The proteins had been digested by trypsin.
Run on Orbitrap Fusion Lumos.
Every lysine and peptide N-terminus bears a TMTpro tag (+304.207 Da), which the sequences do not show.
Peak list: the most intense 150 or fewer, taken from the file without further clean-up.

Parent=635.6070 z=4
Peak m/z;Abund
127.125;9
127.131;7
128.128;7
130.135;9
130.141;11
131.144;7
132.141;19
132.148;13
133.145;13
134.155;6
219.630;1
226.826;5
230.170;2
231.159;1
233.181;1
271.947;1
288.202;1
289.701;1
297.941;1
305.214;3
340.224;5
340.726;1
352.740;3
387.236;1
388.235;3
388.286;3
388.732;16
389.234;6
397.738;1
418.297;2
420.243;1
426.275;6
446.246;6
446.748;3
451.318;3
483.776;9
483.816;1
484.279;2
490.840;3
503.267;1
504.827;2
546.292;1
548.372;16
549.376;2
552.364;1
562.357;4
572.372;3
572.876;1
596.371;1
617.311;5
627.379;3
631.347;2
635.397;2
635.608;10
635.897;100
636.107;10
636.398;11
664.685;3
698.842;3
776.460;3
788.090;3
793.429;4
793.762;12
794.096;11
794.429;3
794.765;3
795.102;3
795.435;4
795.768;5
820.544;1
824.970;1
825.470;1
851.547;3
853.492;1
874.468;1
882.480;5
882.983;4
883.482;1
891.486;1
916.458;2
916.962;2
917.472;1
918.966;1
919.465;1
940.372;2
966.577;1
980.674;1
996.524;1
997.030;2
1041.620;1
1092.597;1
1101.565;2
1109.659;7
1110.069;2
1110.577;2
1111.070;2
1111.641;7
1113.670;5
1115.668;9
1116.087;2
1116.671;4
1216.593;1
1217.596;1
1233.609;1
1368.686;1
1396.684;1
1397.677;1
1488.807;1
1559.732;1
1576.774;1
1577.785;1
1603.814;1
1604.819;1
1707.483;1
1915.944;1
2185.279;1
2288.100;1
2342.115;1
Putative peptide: RVTN[Deamidated]DNNNYYKPK
Reliability: 98%
Modifications: deamidation on N4; Elemental formula: C94[13C]21H182N24[15N]6O33; Theoretical neutral mass: 2538.4012 Da; Matched intensity: 42%; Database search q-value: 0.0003; Source protein: Tol-Pal system protein TolB (tolB, Q6MRB2); Residues: 443-455; Organism: Bdellovibrio bacteriovorus; Neutral mass: 2538.399 Da; Order taken from the database: V2-N4
Fragment ions:
451.32	y1
548.37	y2
980.67	y3
490.84	y3++
572.37	y4++
824.97	y8++
882.48	y9++
231.16	b1++
776.46	b4
388.73	b4++
891.49	b5
446.25	b5++
503.27	b6++
1233.61	b8
617.31	b8++
1396.68	b9
698.84	b9++
1559.73	b10
996.52	b11++
664.69	b11+++
1101.57	b7-H2O
1216.59	b8-NH3
1368.69	a9
631.35	precursor-NH3++++
635.61	precursor++++
305.21	intact tag
127.13	tag reporter
127.13	tag reporter
128.13	tag reporter
130.14	tag reporter
130.14	tag reporter
131.14	tag reporter
132.14	tag reporter
132.15	tag reporter
133.15	tag reporter
134.16	tag reporter
389.23	b4++ isotope
446.75	b5++ isotope
549.38	y2 isotope
572.88	y4++ isotope
825.47	y8++ isotope
882.98	y9++ isotope
883.48	y9++ 2nd isotope
997.03	b11++ isotope
1217.60	b8-NH3 isotope
1397.68	b9 isotope